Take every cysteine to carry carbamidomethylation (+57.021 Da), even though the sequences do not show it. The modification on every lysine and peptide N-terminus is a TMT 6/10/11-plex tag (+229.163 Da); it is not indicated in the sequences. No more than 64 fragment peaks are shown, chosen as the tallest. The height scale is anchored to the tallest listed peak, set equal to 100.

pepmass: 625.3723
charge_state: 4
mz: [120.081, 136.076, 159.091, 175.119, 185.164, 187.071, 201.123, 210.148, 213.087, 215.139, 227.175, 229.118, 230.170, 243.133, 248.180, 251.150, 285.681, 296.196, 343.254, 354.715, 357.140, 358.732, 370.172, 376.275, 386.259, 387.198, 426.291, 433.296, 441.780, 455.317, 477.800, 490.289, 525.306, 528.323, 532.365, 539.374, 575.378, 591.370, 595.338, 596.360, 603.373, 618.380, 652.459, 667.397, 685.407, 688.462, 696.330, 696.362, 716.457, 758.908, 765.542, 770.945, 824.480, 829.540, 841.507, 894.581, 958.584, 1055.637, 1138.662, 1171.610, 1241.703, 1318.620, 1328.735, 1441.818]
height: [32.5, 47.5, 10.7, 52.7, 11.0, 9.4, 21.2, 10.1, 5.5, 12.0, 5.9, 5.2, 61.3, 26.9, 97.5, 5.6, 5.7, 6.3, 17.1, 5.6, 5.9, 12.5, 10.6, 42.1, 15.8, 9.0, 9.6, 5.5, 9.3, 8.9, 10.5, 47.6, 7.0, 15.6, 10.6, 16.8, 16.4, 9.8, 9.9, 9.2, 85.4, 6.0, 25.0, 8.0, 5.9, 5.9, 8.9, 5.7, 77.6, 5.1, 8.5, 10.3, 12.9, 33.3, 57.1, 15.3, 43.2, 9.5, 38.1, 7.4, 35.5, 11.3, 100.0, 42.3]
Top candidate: LM(ox)LLLEVISGETLPKPDR [0.99]
Modifications: oxidation on M2; Molecular formula: C107[13C]8H198N24[15N]2O32S; Theoretical neutral mass: 2497.4595 Da; Mass error: +0.2 ppm; Share of listed intensity explained: 67%; Residues whose order the peaks leave open: G10-E11, P14-K15, P16-D17
Fragment annotation: 175.12 [y1] | 387.20 [y3] | 841.51 [y5] | 477.80 [y6++] | 1055.64 [y7] | 528.32 [y7++] | 1241.70 [y9] | 1328.74 [y10] | 1441.82 [y11] | 770.95 [y12++] | 343.25 [b1] | 490.29 [b2] | 603.37 [b3] | 716.46 [b4] | 829.54 [b5] | 958.58 [b6] | 370.17 [y3-NH3] | 824.48 [y5-NH3] | 426.29 [b2-CH4SO] | 539.37 [b3-CH4SO] | 652.46 [b4-CH4SO] | 765.54 [b5-CH4SO] | 894.58 [b6-CH4SO] | 575.38 [a3] | 688.46 [a4] | 187.07 [int. GE] | 201.12 [int. IS] | 213.09 [int. PD] | 215.14 [int. TL] | 227.18 [int. LL] | 229.12 [int. EV] | 243.13 [int. LE] | 455.32 [int. PK] | 667.40 [int. PKPD] | 230.17 [whole tag]

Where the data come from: Sample details: organism: Eulimnogammarus cyaneus; material: whole body; mixed conditions: heat shock (24.6 °C, 24 h), control 6 °C before and after exposition, pooled reference. The enzyme used for digestion was trypsin. Mass spectrometer used: Q Exactive. Charge deconvolution was applied to those fragments whose charge was readable.